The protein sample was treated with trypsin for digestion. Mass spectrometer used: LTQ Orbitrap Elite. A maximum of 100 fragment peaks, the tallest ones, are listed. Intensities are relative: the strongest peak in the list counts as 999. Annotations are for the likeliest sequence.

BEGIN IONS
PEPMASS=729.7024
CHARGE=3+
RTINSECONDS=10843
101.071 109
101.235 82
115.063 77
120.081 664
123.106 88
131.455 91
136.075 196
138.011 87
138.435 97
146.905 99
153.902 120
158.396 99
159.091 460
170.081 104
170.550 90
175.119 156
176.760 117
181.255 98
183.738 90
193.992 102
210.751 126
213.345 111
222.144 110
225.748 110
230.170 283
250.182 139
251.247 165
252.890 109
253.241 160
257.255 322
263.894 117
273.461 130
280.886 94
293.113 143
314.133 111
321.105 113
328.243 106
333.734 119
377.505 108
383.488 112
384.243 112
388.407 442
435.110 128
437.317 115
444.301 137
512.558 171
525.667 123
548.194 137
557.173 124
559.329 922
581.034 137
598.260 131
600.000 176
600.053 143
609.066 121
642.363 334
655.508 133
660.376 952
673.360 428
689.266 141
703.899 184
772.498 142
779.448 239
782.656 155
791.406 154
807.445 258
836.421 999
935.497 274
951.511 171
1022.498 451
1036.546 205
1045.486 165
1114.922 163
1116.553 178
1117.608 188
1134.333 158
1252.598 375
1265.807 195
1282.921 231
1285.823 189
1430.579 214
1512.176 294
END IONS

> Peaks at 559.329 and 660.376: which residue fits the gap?
The step is 101.047; threonine (T) has residue mass 101.048 and matches it.

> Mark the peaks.
175.119 [y1], 673.360 [y5], 836.421 [y6], 1022.498 [y7], 1252.598 [y9], 444.301 [b2], 559.329 [b3], 660.376 [b4], 807.445 [b5], 935.497 [b6], 1036.546 [b7], 642.363 [b4-H2O], 779.448 [a5], 293.113 [YE internal], 101.071 [Q immonium], 120.081 [F immonium], 136.075 [Y immonium], 159.091 [W immonium], 230.170 [whole tag]

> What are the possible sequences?
[+229.1629]-TLDTFQTEWYELQQR
Probability: 99%
Competing matches: none

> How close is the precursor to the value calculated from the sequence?
Calc. m/z 729.7022, error +0.3 ppm.

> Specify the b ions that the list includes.
b2, b3, b4, b5, b6 and b7.

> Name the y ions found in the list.
y1, y5, y6, y7 and y9.